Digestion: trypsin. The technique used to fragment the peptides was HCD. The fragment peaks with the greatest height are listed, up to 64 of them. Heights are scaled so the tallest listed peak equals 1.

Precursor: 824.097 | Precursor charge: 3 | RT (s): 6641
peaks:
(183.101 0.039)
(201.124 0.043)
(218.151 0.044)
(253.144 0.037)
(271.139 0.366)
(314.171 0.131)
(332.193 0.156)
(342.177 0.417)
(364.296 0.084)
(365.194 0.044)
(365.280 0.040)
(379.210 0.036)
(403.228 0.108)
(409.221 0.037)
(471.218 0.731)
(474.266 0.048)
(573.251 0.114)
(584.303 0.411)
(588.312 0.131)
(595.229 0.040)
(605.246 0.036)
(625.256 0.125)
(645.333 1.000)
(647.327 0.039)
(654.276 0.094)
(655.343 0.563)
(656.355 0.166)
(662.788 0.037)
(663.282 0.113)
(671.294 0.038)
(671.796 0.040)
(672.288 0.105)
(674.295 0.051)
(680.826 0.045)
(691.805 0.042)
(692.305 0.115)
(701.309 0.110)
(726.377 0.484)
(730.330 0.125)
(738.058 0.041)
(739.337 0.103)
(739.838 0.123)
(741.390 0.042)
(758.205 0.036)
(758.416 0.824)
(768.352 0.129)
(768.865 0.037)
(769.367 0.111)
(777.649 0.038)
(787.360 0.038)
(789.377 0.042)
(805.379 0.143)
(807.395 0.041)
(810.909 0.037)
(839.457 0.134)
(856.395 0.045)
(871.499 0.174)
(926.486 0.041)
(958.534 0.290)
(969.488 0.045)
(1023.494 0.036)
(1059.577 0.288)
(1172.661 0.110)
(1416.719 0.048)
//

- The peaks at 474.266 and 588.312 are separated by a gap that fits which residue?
  Between the peaks lies a gap of 114.046, matching asparagine (N), for which the residue mass is 114.043.

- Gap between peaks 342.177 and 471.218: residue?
  The gap amounts to 129.041; the matching residue is glutamate (E) at residue mass 129.043.

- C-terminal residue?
  Residue: lysine (K).

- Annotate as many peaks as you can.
  y2 218.151 | y3 332.193 | y4 403.228 | y5 474.266 | y6 588.312 | y7 645.333 | y8 758.416 | y9 871.499 | y10 958.534 | y11 1059.577 | y12 1172.661 | y14 1416.719 | b2 271.139 | b3 342.177 | b4 471.218 | b5 584.303 | b6 655.343 | b7 726.377 | b8 839.457 | b9 926.486 | y2-NH3 201.124 | y8-NH3 741.390 | int IAE 314.171

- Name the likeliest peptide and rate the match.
  (+43.01)-NIAELAALSQDELTSILGNAANAK (0.99)

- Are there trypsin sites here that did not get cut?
  No missed cleavages.